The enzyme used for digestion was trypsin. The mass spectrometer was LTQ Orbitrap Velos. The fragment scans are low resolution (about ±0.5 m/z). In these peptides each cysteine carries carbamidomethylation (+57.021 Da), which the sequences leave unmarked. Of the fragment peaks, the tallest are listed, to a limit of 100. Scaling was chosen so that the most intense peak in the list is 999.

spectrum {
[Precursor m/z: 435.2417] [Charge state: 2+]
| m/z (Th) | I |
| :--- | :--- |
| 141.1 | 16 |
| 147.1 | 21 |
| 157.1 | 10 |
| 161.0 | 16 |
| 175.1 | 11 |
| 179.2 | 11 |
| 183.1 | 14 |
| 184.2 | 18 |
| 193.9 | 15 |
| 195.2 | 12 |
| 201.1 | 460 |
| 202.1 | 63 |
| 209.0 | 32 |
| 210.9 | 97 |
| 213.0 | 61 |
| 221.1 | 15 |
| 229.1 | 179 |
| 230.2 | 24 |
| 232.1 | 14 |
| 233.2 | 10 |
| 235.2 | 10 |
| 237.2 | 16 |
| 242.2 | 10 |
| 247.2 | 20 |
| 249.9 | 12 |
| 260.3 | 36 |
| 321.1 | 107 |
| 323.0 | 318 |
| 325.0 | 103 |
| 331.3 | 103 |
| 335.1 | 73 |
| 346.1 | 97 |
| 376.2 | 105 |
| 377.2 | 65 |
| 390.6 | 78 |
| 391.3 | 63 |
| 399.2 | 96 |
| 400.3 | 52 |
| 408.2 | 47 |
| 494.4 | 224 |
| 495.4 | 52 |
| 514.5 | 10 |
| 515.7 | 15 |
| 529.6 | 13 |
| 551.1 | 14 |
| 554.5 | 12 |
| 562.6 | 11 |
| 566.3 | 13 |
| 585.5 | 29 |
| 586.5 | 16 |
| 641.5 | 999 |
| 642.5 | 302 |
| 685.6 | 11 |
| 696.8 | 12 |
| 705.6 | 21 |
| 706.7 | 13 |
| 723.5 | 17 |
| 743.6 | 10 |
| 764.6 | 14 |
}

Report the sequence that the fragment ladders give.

The neutral mass is 868.469 Da for the 2+ precursor at m/z 435.2417.

y ladder, starting at 19.018 for water plus a proton, read from the C-terminus:
y1 147.1: +128.1 = K/Q
y2 260.3: +113.2 = L/I
y3 331.3: +71.0 = A
y4 494.4: +163.1 = Y
y5 641.5: +147.1 = F
Remaining mass between the last y ion and MH+: 228.0 = perhaps D + L/I, or E + V, or M + P, or N + N (order unknown)

Here is the b series, read from the N-terminus and starting from a proton (1.007):
b2 229.1: +228.1 = perhaps D + L/I, or E + V, or M + P, or N + N (order unknown)
b3 376.2: +147.1 = F

That gives <gap 228.1>FYAL(K/Q); these steps do not settle the rest. Read L as L or I.

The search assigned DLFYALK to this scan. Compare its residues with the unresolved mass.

228.1: DL, 228.111 by calculation
Total: 868.469 Da calculated, 868.469 Da from the precursor.

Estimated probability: 0.99
Fragment annotation: 147.1 y1; 201.1 a2; 229.1 b2; 260.3 y2; 321.1 y5++; 331.3 y3; 376.2 b3; 494.4 y4; 495.4 y4 iso1; 641.5 y5; 642.5 y5 iso1